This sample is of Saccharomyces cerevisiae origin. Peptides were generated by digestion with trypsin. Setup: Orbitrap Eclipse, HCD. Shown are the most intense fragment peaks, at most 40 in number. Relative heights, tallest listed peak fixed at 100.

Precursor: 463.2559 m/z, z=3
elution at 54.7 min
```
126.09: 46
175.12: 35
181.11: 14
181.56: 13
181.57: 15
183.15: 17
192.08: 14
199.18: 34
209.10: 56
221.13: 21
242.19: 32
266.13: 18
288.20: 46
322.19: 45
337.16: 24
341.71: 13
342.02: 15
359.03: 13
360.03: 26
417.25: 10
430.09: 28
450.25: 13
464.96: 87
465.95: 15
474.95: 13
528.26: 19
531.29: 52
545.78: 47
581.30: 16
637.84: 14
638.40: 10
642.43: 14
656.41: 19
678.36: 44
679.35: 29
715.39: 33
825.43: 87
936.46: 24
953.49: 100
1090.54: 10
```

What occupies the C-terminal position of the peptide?
It is arginine (R).

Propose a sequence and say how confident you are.
ILAHQFFNELR
ID confidence: almost certain, 99%
Lower-ranked matches: none

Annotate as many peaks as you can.
175.12: y1, 288.20: y2, 417.25: y3, 531.29: y4, 678.36: y5, 825.43: y6, 953.49: y7, 1090.54: y8, 545.78: y8^2+, 581.30: y9^2+, 637.84: y10^2+, 936.46: y7-NH3, 199.18: a2, 181.11: internal-AH-CO, 209.10: internal-AH, 266.13: internal-HQ, 322.19: internal-LAH, 337.16: internal-AHQ, 450.25: internal-LAHQ